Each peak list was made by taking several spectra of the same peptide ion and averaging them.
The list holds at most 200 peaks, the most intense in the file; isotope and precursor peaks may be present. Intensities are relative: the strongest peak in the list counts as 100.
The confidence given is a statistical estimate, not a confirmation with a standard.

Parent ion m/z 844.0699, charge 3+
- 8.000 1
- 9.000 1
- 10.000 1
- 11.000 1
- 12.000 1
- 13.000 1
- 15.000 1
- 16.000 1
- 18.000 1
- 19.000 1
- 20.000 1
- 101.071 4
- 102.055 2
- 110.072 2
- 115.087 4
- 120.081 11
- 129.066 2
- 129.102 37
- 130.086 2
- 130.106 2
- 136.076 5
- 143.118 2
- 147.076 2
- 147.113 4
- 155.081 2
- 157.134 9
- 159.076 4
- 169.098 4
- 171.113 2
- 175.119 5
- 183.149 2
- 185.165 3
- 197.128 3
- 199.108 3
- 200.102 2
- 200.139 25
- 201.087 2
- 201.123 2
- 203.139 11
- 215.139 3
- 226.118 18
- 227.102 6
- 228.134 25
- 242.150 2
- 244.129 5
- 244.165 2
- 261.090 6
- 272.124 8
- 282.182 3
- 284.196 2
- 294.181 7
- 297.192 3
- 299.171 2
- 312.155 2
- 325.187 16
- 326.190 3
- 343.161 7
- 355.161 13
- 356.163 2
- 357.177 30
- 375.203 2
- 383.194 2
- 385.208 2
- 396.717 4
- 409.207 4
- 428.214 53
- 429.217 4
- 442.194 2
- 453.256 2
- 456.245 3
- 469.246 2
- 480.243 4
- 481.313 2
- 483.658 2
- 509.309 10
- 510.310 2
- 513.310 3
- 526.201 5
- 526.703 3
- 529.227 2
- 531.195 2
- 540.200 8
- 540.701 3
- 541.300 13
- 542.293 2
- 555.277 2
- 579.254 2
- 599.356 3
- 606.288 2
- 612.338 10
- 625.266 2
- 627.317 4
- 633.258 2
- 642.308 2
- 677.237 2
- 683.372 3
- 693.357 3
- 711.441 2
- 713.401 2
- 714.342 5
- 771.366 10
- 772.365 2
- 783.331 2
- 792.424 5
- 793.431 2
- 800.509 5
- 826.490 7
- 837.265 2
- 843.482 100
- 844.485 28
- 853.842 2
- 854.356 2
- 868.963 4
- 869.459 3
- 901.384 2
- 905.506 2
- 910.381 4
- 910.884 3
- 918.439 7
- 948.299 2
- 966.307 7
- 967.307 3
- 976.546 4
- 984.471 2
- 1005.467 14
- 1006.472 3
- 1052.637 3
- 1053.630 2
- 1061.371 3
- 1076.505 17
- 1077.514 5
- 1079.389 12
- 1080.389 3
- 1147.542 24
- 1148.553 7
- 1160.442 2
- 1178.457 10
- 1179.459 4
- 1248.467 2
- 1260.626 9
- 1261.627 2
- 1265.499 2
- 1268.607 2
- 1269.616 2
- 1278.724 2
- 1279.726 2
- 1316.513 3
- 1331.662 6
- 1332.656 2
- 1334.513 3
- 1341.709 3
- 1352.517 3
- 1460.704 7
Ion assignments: 203.14 -> y2 +IA | 711.44 -> y7 | 677.24 -> b5 | 837.27 -> b6 +C[Carbamidomethyl] | 966.31 -> b7 +E | 483.66 -> b7^2 | 1079.39 -> b8 +L | 540.20 -> b8^2 | 1178.46 -> b9 +V | 1265.50 -> b10 +S | 633.26 -> b10^2 | 1352.52 -> b11 +S | 853.84 -> b14^2 +PEQ | 910.38 -> b15^2 +I | 948.30 -> b7-H2O | 1061.37 -> b8-H2O | 531.20 -> b8-H2O^2 | 1160.44 -> b9-H2O | 1334.51 -> b11-H2O | 901.38 -> b15-H2O^2 | 102.06 -> a1 | 101.07 -> Q immonium | 110.07 -> H immonium | 136.08 -> Y immonium | 540.70 -> b8^2 isotope | 854.36 -> b14^2 isotope | 910.88 -> b15^2 isotope | 967.31 -> b7 isotope | 1080.39 -> b8 isotope | 1179.46 -> b9 isotope
Potential peptides:
1. EC[Carbamidomethyl]SHYC[Carbamidomethyl]ELVSSPEQIPQVLAIA	0.90
Chemical formula: C109H172N28O37S2; Calculated mass: 2529.1880 Da; Cleavages seen: 10 of 21; Source protein: Pyruvate dehydrogenase [ubiquinone] (poxB, P07003); Protein positions: 123-144

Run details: Species: Escherichia coli. The fragments were produced by HCD.